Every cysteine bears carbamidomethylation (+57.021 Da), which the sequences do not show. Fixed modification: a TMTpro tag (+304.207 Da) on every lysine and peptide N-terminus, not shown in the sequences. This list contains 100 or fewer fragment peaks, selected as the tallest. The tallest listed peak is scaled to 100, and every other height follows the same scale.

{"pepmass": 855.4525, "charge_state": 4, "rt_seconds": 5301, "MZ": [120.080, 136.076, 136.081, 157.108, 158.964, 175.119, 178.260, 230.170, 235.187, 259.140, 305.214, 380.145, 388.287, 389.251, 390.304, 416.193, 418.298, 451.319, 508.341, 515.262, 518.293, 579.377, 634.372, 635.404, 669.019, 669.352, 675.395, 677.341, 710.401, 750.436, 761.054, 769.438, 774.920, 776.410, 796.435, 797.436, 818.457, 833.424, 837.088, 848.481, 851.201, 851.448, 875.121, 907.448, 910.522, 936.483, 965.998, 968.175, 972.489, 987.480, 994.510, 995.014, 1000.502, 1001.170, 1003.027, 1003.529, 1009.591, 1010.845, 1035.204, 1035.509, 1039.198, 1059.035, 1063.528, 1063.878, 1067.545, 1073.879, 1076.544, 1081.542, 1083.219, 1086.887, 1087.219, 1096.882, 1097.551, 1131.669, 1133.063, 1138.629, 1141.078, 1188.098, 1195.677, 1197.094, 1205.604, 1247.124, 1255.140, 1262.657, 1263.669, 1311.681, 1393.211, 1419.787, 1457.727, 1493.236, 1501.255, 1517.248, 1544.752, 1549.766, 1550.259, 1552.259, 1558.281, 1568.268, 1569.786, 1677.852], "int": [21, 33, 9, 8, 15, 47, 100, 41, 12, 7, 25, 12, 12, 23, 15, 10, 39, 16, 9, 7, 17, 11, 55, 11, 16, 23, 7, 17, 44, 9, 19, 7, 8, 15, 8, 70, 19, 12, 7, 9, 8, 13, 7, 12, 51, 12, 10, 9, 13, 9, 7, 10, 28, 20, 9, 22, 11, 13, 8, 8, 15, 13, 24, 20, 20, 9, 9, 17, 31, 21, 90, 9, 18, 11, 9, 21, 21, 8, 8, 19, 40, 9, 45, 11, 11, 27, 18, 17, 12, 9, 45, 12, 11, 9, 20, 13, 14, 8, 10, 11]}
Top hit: ISEYIVEFEGNREEPGKWEELTR (high)
Modifications: only the fixed ones
Monoisotopic mass: 3417.7702 Da
Intensity explained: 54%
Source protein: Neural cell adhesion molecule L1-like protein (Chl1, P70232)
Protein positions: 642-664
Species: Mus musculus
Ions assigned:
ion	m/z
F immonium	120.080
Y immonium	136.076
y1-H2O	157.108
y1	175.119
y2-NH3	259.140
intact tag	305.214
internal-SEY	380.145
y3	389.251
a1	390.304
b1	418.298
y4	518.293
b3	634.372
y14+++	669.019
y14+++ iso1	669.352
y9++	710.401
y16+++	761.054
a4	769.438
y10++	774.920
b4	797.436
y6	833.424
y18+++	837.088
precursor-NH3++++	851.201
precursor-NH3++++ iso1	851.448
b5	910.522
y13-NH3++	965.998
y14-NH3++	994.510
y14-NH3++ iso1	995.014
b14++	1000.502
y22+++	1001.170
y14++	1003.027
y14++ iso1	1003.529
b6	1009.591
b20+++	1010.845
y15-NH3++	1059.035
y15++	1067.545
b7	1138.629
y16++	1141.078
y17-NH3++	1197.094
y17++	1205.604
y18++	1255.140
y19++	1311.681
y20++	1393.211
y9	1419.787
y21++	1457.727
y22++	1501.255

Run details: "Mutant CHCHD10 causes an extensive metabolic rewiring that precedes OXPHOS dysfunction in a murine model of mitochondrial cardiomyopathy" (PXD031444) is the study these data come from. In terms of species, the sample is from Mus musculus. Conditions of this sample: material: heart. Proteins were cut into peptides with trypsin. These are HCD spectra acquired on Orbitrap Fusion Lumos.